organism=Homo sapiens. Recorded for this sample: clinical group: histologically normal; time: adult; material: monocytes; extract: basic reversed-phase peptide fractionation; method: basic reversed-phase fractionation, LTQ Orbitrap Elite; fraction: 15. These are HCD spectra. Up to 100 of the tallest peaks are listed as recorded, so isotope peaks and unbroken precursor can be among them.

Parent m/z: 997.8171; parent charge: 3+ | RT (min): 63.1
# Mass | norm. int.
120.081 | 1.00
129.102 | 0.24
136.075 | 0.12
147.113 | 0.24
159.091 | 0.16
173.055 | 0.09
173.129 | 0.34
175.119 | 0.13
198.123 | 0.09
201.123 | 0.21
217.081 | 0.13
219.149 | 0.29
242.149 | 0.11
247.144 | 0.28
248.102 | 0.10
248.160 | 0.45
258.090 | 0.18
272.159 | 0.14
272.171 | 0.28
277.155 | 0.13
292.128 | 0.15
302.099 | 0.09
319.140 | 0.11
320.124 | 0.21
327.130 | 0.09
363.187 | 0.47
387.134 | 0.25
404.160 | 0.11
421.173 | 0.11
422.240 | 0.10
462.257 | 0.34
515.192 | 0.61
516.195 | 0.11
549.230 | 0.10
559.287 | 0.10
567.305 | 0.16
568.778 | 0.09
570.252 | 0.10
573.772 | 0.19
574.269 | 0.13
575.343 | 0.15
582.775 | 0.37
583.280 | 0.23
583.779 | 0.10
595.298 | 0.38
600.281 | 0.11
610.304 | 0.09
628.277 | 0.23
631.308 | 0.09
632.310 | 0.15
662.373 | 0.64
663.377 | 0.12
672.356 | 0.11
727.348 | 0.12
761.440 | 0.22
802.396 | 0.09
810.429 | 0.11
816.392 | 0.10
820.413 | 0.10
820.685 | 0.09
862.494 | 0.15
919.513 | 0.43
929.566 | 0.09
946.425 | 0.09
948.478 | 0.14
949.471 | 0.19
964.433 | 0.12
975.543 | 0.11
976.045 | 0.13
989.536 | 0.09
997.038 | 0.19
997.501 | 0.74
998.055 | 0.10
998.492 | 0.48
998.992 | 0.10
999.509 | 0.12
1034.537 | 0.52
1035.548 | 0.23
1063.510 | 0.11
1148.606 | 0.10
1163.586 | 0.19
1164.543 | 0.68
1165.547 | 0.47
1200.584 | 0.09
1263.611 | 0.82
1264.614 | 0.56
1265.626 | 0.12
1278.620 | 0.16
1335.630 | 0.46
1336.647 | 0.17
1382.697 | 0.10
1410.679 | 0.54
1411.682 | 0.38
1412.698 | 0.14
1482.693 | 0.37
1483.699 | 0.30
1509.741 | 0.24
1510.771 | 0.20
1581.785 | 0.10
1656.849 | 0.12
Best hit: SLAWHPQQSEVFVFGDEN[Deamidated]GTVSLVDTK
Assignment confidence: high
Molecular formula: C134H199N33O45 | Monoisotopic mass: 2990.4298 Da | Precursor mass error: -0.1 ppm | Bond coverage: 22 of 26 | Source protein: Methylosome protein WDR77 (WDR77, Q9BQA1) | Stretches of unproven order: S1-L2, W4-H5, P6-Q7, S9-E10
Peak labels: 120.081 Imm-F, 129.102 y1-H2O, 147.113 y1, 159.091 Imm-W, 173.055 GD internal, 173.129 a2, 201.123 b2, 217.081 SE internal, 219.149 VF-CO internal, 247.144 VF internal, 248.160 y2, 272.159 b3, 302.099 GDE internal, 320.124 FGD internal, 363.187 y3, 462.257 y4, 567.305 a5, 570.252 PQQSE internal, 573.772 b10-H2O 2+, 574.269 b10-H2O 2+ 13C, 575.343 y5, 582.775 b10 2+, 583.280 b10 2+ 13C, 583.779 b10 2+ 13C2, 595.298 b5, 632.310 b11 2+, 662.373 y6, 663.377 y6 13C, 761.440 y7, 802.396 b7-H2O, 820.413 b7, 862.494 y8, 919.513 y9, 948.478 b8, 1034.537 y10, 1035.548 y10 13C, 1163.586 y11, 1164.543 b10, 1165.547 b10 13C, 1263.611 b11, 1264.614 b11 13C, 1265.626 b11 13C2, 1278.620 y12, 1335.630 y13, 1410.679 b12, 1411.682 b12 13C, 1412.698 b12 13C2, 1482.693 y14, 1483.699 y14 13C, 1509.741 b13, 1581.785 y15